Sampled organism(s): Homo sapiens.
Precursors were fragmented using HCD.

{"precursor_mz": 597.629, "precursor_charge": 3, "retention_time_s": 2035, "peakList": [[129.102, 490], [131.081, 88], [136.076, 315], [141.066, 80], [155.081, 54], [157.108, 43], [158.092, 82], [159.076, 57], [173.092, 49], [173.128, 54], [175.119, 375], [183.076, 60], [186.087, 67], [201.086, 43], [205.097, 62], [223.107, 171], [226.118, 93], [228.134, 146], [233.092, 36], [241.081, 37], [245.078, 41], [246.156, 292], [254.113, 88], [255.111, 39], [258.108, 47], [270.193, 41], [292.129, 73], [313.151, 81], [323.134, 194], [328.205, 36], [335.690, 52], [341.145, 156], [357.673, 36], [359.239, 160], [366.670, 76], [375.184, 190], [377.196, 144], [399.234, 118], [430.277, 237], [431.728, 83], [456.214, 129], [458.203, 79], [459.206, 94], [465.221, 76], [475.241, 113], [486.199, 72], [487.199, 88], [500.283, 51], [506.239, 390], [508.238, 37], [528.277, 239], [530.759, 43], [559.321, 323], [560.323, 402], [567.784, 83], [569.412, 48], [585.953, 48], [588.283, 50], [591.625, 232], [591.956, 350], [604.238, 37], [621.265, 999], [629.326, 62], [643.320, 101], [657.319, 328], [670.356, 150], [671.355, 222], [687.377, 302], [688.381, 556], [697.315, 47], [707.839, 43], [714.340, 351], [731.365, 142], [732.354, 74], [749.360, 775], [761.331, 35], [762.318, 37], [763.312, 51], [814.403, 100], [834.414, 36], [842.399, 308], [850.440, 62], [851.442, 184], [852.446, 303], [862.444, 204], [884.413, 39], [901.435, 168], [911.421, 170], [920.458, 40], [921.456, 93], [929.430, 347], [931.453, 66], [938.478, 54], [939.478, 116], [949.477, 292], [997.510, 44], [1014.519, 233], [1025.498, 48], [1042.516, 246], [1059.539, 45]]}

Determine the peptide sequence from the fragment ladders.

With a charge of 3+, the precursor at m/z 597.629 amounts to 1789.865 Da as a neutral molecule.

y series, read from the C-terminus, beginning at water plus a proton (19.018):
y1 175.119: +156.101 = R
y2 246.156: +71.037 = A
y3 377.196: +131.040 = M
y4 506.239: +129.043 = E
y5 621.265: +115.026 = D
y6 749.360: +128.095 = K
y7 862.444: +113.084 = L/I
y8 949.477: +87.033 = S
Taking the last y ion from MH+ leaves 841.40 = a gap that this step does not resolve

The b-ion series, read from the N-terminus, with a start of 1.007 (one proton):
b2 270.193: +269.186 = a gap, perhaps L/I + R
b3 399.234: +129.041 = E
b4 528.277: +129.043 = E
b5 657.319: +129.042 = E
b6 714.340: +57.021 = G
b7 842.399: +128.059 = Q
b8 929.430: +87.031 = S
b9 1042.516: +113.086 = L/I

So far the sequence reads <gap 269.186>EEEGQSLKDEMAR, with masses in place of the unread parts. Any L could be I.

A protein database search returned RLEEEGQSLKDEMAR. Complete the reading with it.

269.186 Da is RL, whose residues add up to 269.185.
The whole peptide comes to 1789.863 Da, against 1789.865 measured.

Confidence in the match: confident, 99%
Marked peaks: y1-H2O at 157.108; y1-NH3 at 158.092; y1 at 175.119; int. GQ at 186.087; int. DE at 245.078; y2 at 246.156; b2 at 270.193; b6++ at 357.673; y6-NH3++ at 366.670; y6++ at 375.184; y3 at 377.196; b3 at 399.234; y7++ at 431.728; b8-H2O++ at 456.214; b8++ at 465.221; y8++ at 475.241; a4 at 500.283; y4 at 506.239; b4 at 528.277; y9-NH3++ at 530.759; y10++ at 567.784; precursor-H2O+++ at 591.625; precursor-NH3+++ at 591.956; y5-NH3 at 604.238; y5 at 621.265; a5 at 629.326; b11++ at 643.320; b5 at 657.319; b6-NH3 at 697.315; b12++ at 707.839; b6 at 714.340; y6 at 749.360; a7 at 814.403; b7 at 842.399; y7 at 862.444; a8 at 901.435; b8-H2O at 911.421; b8 at 929.430; y8 at 949.477; a9 at 1014.519; b9 at 1042.516